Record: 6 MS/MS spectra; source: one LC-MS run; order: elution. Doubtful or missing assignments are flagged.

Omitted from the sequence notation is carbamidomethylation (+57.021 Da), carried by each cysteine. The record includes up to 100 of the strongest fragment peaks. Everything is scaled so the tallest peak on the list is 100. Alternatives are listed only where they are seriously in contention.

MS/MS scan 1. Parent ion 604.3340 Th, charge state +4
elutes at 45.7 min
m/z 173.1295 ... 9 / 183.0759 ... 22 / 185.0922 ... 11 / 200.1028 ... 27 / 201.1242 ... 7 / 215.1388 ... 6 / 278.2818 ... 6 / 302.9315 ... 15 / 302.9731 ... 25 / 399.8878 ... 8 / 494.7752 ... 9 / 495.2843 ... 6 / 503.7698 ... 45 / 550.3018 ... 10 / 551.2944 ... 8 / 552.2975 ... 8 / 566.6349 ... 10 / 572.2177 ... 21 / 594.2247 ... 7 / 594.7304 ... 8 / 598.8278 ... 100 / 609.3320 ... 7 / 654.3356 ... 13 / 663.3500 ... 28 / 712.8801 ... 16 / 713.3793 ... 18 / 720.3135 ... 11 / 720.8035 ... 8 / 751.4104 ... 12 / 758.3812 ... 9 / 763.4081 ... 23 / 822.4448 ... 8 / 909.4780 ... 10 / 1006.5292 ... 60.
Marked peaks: 598.8278 -> y11++; 663.3500 -> y12++; 763.4081 -> y14++; 713.3793 -> y13++ isotope; 712.8801 -> y13++; 550.3018 -> y10++; 494.7752 -> b9++
Peptide matches: {"GSMKKIEITVEPSQRPGTAINR with an M+2 precursor": "60%"}

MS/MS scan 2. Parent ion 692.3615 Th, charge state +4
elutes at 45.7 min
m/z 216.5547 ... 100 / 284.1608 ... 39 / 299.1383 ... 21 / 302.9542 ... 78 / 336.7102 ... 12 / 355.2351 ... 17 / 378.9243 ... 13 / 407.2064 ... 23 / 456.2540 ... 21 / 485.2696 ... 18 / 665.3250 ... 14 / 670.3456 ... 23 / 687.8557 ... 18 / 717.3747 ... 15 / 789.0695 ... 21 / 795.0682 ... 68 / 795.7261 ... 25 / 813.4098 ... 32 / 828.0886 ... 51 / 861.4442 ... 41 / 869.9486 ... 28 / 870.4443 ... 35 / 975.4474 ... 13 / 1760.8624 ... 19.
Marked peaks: 795.0682 -> y23+++; 828.0886 -> y24+++; 861.4442 -> y17-NH3++; 284.1608 -> b3+; 870.4443 -> y17++ isotope; 869.9486 -> y17++; 670.3456 -> y26++++; 456.2540 -> y4+; 687.8557 -> precursor-NH3++++; 485.2696 -> y8++; 665.3250 -> y12++
Peptide matches: {"SPVVSEQTAKGPIAAGTSDHFTKPSPR with an M+1 precursor": "60%"}

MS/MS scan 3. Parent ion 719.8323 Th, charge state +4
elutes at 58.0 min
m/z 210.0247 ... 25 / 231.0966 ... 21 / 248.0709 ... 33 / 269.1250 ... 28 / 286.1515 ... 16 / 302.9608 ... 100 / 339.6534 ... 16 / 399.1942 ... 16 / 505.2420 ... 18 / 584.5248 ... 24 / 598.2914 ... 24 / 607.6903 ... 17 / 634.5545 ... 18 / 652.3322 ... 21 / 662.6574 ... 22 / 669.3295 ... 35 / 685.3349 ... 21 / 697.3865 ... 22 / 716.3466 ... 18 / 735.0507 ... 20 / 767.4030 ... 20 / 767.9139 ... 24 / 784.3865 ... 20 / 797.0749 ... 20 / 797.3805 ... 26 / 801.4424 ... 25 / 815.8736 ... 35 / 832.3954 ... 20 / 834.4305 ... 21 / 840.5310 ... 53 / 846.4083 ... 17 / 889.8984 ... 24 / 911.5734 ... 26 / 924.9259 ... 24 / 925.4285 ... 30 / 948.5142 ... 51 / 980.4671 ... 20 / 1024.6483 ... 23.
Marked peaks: 669.3295 -> b6+; 815.8736 -> y12++; 925.4285 -> y14++ isotope; 269.1250 -> b2-NH3+; 797.3805 -> b7+; 598.2914 -> b5+; 924.9259 -> y14++; 685.3349 -> y5+; 505.2420 -> b9-H2O++; 716.3466 -> b12++; 399.1942 -> b7++; 286.1515 -> b2+
Peptide matches: {"ERPSQAQTEAFWENKQMENNFYK with an M+1 precursor": "85%"}
Modified residues: none

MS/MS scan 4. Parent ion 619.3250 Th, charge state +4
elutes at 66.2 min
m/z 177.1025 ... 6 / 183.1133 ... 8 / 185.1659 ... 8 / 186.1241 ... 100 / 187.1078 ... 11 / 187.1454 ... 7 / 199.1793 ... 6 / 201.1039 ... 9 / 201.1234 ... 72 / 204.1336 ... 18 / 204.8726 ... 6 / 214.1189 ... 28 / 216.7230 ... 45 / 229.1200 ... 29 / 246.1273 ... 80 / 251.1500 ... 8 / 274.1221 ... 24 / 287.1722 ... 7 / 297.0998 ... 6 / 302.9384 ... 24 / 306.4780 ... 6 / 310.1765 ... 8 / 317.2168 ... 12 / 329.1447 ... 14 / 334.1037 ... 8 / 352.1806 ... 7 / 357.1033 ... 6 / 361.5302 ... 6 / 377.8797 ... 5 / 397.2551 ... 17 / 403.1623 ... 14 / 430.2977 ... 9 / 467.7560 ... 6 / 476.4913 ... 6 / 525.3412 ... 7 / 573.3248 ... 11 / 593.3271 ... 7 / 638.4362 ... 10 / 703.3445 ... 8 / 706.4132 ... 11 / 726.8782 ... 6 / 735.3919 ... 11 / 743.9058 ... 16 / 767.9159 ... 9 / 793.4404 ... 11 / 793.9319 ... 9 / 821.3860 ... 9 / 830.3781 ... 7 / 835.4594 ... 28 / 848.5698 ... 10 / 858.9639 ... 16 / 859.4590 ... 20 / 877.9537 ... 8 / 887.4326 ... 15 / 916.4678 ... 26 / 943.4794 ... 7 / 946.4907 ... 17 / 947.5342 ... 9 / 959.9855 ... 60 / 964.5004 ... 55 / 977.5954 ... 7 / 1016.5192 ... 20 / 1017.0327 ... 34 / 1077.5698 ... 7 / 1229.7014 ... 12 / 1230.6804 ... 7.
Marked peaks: 186.1241 -> a2+; 959.9855 -> y16++; 214.1189 -> b2+; 916.4678 -> y15++; 1016.5192 -> y17++; 859.4590 -> y14++ isotope; 397.2551 -> y3+; 743.9058 -> y12++; 858.9639 -> y14++; 329.1447 -> b3+; 1229.7014 -> y10+; 793.4404 -> y13++; 735.3919 -> y12-NH3++; 848.5698 -> y7+; 638.4362 -> y5+; 334.1037 -> internal SDM; 977.5954 -> y8+; 525.3412 -> y4+
Peptide matches: {"NVDLLSDMVQEHDEPILKHLK with an M+1 precursor": "99%"}
Modified residues: none

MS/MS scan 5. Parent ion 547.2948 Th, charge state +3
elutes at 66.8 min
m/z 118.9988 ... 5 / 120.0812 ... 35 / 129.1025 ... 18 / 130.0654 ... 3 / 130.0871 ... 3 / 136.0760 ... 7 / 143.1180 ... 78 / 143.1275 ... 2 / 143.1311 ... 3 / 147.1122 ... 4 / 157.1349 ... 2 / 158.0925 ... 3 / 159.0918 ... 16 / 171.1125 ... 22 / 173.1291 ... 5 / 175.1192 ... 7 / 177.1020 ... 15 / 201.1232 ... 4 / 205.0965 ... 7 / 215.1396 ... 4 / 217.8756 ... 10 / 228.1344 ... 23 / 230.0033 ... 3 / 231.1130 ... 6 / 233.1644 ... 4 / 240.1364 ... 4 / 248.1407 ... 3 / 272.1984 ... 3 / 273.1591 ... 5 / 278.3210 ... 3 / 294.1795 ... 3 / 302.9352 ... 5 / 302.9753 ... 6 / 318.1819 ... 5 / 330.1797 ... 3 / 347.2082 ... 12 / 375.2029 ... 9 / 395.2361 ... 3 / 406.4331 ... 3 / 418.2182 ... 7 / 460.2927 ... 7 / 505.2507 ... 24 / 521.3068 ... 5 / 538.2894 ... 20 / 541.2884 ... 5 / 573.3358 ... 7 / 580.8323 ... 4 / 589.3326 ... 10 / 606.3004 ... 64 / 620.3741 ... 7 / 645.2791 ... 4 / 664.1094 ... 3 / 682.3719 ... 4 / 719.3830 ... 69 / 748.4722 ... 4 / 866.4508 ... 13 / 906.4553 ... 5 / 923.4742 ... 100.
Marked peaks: 120.0812 -> imm F; 129.1025 -> y1-H2O+; 159.0918 -> imm W; 589.3326 -> y10++; 620.3741 -> y5+; 521.3068 -> y4+; 541.2884 -> precursor-NH3+++; 682.3719 -> y11++; 748.4722 -> y6+; 147.1122 -> y1+; 645.2791 -> b5-H2O+; 294.1795 -> y2+; 130.0871 -> y1-NH3+; 248.1407 -> a2+
Peptide matches: {"QFWSNVEKVVQFK with an M+1 precursor": "90%"}
Modified residues: none

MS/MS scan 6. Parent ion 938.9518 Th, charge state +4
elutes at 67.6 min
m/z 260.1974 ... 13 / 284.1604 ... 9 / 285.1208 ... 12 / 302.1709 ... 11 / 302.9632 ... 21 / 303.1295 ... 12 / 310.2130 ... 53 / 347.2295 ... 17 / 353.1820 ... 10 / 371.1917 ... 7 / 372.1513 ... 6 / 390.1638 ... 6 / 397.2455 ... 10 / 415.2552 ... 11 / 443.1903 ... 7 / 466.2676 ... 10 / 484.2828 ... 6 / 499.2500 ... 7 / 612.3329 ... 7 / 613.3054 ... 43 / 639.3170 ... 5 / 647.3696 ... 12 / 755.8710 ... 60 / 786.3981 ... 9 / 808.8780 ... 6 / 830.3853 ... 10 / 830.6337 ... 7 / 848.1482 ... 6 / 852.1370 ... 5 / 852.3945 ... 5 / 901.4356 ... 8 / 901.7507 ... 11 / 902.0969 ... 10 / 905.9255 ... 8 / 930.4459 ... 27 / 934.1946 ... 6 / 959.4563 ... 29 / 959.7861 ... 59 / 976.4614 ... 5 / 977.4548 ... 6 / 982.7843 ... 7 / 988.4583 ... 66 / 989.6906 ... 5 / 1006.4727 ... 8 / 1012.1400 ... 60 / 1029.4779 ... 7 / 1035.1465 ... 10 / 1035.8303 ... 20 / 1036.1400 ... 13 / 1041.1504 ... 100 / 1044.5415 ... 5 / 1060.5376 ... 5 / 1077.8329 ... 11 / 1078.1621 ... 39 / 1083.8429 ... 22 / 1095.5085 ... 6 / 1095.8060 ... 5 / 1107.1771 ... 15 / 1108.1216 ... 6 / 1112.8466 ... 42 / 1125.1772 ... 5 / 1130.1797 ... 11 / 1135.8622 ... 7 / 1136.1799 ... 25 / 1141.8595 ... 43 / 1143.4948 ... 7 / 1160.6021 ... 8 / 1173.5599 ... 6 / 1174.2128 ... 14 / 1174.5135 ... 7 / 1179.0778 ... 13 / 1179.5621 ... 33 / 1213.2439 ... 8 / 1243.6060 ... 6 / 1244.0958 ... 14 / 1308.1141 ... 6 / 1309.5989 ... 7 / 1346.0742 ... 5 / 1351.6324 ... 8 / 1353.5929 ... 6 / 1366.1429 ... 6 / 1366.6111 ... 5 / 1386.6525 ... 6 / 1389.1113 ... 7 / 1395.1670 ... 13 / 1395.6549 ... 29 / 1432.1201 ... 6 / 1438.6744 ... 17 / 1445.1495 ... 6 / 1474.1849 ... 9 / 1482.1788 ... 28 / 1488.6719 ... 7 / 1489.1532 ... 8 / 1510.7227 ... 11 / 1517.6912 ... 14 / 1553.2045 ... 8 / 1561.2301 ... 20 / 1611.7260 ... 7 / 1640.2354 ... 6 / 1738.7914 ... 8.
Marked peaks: 1041.1504 -> y28+++; 988.4583 -> y26+++; 755.8710 -> y13++; 1012.1400 -> y27+++; 959.7861 -> y25+++ isotope; 310.2130 -> b3-H2O+; 613.3054 -> y10++; 1141.8595 -> y31+++; 1112.8466 -> y30+++; 1179.5621 -> y32+++; 959.4563 -> y25+++; 1482.1788 -> y26++; 930.4459 -> y24+++; 1083.8429 -> y29+++; 1561.2301 -> y28++; 1438.6744 -> y25++; 347.2295 -> y3+; 1517.6912 -> y27++; 1395.1670 -> y24++; 1179.0778 -> y20++; 260.1974 -> y2+; 647.3696 -> y6+; 303.1295 -> internal SSQ; 285.1208 -> internal SSQ-H2O; 415.2552 -> b4+; 1510.7227 -> y13+; 302.1709 -> internal TLS; 397.2455 -> b4-H2O+; 786.3981 -> y20+++; 284.1604 -> internal TLS-H2O; 901.4356 -> y23+++; 1351.6324 -> y23++; 1213.2439 -> y33+++; 612.3329 -> b6-H2O+; 484.2828 -> b5-H2O+; 1386.6525 -> y24-NH3++; 934.1946 -> precursor-NH3++++; 1243.6060 -> y21++; 390.1638 -> internal SSQS; 1308.1141 -> y22++; 1060.5376 -> y9-H2O+
Peptide matches: {"ITLSSQSASSSSEEGYLERIDGLDFCRDSNVSLK with an M+2 precursor": "99%"}
Modified residues: only the fixed ones

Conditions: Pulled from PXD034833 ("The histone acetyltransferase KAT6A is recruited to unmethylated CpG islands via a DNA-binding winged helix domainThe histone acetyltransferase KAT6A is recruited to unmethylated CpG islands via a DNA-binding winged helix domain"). Species of origin: Homo sapiens. The sample: strain: HEK293; material: cells; extract: FLAG immunoprecipitation. The proteins underwent trypsin digestion. Acquisition: HCD on Q Exactive HF.